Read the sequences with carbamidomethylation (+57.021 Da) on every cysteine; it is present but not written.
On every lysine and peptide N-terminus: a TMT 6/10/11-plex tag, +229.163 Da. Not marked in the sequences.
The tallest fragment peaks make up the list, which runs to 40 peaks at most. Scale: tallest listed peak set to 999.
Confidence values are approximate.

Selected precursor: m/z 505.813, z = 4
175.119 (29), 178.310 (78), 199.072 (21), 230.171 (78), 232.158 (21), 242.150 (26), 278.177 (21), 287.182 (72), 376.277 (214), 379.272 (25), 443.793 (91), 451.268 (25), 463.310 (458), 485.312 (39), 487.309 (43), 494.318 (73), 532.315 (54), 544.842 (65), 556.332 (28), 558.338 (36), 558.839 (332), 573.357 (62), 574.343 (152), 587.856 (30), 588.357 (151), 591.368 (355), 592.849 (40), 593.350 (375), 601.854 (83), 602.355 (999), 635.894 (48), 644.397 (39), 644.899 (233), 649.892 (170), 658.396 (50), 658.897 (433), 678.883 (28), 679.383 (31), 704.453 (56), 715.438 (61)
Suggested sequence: GKLETESLLQSK (99%)
Mods: only the fixed ones
Calculated mass: 2019.2184 Da
Matched intensity: 78%
Cleavages seen: 9 of 11
Observed mass: 2019.223 Da
Residues the ladder does not order: G1-L3
Identified fragments: 230.17 -> cleaved tag, 232.16 -> y2^2+, 242.15 -> int LQ, 287.18 -> y3-H2O^2+, 376.28 -> y1, 379.27 -> b3^2+, 443.79 -> b4^2+, 463.31 -> y2, 485.31 -> b5-H2O^2+, 494.32 -> b5^2+, 558.84 -> b6^2+, 573.36 -> y3-H2O, 574.34 -> y3-NH3, 591.37 -> y3, 593.35 -> b7-H2O^2+, 602.36 -> b7^2+, 649.89 -> b8-H2O^2+, 658.90 -> b8^2+, 704.45 -> y4, 715.44 -> b9^2+

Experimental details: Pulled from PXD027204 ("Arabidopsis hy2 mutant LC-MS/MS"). Source organism: Arabidopsis thaliana. Experimental condition: strain: Col-4; material: seedlings; genotype: wild type; medium: half-strength Murashige and Skoog, 1% sucrose, agar; fraction: 5. Digested with trypsin. Recorded with HCD fragmentation (instrument: Orbitrap Fusion Lumos).